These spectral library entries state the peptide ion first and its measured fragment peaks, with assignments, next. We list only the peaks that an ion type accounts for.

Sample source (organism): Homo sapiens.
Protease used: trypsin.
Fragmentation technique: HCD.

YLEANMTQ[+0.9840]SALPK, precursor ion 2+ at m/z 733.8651
244.166 (41) <y2>
249.160 (100) <a2>
277.155 (39) <b2>
357.250 (9) <y3>
406.197 (11) <b3>
515.316 (8) <y5>
644.363 (15) <y6>
745.409 (40) <y7>
876.448 (22) <y8>
990.496 (32) <y9>
1061.522 (31) <y10>
1190.572 (63) <y11>
Assignment confidence: confident, 99%